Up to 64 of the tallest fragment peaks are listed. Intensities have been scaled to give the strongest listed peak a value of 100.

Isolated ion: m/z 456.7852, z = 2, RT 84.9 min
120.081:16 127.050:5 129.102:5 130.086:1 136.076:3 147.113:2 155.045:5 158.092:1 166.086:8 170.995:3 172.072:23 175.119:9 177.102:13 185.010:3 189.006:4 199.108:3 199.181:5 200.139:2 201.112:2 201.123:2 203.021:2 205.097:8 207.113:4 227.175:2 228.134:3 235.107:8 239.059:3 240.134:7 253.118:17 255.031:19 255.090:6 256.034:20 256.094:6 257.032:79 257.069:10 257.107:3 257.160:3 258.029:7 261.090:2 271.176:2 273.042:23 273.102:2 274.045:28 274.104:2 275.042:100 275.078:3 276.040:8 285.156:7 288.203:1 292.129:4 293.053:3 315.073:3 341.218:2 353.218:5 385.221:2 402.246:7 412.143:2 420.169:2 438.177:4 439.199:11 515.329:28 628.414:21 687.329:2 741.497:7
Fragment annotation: 175.119 y(1); 288.203 y(2); 402.246 y(3); 515.329 y(4); 628.414 y(5); 741.497 y(6); 172.072 b(2); 285.156 b(3); 158.092 y(1)-NH3; 271.176 y(2)-NH3; 385.221 y(3)-NH3; 155.045 b(2)-NH3; 257.160 a(3)
Leading candidate: GNLLINIR (prob. 99%)
Modifications: none | Chemical formula: C40H73N13O11 | Calculated monoisotopic mass: 911.5553 Da | Intensity explained: 19% | Bonds covered: 6 of 7 | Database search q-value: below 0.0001 | Neutral mass: 911.556 Da

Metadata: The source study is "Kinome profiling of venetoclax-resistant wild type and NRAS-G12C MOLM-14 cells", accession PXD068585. Species: Homo sapiens. Sample details: strain: MOLM-14; material: cells; genotype: NRAS G12C; extract: multiplexed kinase inhibitor bead enrichment. Digestion was done with trypsin. MS instrument: Q Exactive HF | fragmentation: HCD.